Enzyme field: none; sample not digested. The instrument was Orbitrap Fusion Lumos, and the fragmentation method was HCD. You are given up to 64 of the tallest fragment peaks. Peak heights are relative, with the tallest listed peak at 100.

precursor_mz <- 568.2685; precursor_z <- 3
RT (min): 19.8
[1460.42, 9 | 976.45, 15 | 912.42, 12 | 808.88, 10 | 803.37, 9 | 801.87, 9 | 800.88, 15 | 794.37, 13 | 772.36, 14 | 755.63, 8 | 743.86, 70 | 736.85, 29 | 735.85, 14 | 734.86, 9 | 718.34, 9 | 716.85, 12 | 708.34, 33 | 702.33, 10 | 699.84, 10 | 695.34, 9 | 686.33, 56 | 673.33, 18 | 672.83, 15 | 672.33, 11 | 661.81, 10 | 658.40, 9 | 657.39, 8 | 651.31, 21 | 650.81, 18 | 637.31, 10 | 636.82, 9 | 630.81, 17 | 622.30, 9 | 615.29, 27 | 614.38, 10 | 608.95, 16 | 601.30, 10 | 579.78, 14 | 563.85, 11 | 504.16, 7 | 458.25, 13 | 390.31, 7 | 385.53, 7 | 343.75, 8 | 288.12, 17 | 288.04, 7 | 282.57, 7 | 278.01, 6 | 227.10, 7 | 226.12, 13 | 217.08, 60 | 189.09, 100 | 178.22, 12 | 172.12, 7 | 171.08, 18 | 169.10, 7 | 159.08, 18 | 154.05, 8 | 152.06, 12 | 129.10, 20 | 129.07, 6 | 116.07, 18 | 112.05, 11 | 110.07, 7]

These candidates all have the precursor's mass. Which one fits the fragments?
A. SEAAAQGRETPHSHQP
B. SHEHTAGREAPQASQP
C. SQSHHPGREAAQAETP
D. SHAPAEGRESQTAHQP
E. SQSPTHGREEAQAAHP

Candidate A. Number of matched b and y ions: 11 for A, 3 for B, 3 for C, 3 for D and 2 for E.

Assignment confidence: 99%
Assignments:
ion	m/z
Imm-H	110.07
y1	116.07
a2	189.09
b2	217.08
y2-18	226.12
y2-17	227.10
b3	288.12
y11^2+	637.31
b13^2+	661.81
y12^2+	672.83
y12^2+ M+1	673.33
y13-17^2+	699.84
y6	702.33
y13^2+	708.34
y14-18^2+	734.86
y14^2+	743.86
b15^2+	794.37
y7	803.37